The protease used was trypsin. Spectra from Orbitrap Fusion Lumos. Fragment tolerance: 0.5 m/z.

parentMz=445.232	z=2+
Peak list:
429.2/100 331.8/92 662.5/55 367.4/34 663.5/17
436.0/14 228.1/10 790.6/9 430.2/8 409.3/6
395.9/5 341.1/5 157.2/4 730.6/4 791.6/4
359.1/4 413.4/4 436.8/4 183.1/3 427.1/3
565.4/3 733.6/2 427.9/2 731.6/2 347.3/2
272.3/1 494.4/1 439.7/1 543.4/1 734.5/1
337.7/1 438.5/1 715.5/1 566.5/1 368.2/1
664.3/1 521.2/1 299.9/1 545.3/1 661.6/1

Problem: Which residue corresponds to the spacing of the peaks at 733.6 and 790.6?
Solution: Measured gap 57.0 versus residue mass 57.0: a match to glycine (G).

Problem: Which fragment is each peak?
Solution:
y5+: 565.4
y6+ +P: 662.5
y6++: 331.8
y7+ +A: 733.6
y7++: 367.4
y8+ +G: 790.6
y8++: 395.9
b3+ +VGA: 228.1
parent-H2O++: 436.0
y5+ isotope: 566.5
y6+ isotope: 663.5
y7+ isotope: 734.5
y8+ isotope: 791.6

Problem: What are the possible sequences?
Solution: VGAPAM[Oxidation]TAR
Certainty: confident, 99%

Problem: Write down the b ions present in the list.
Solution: b3.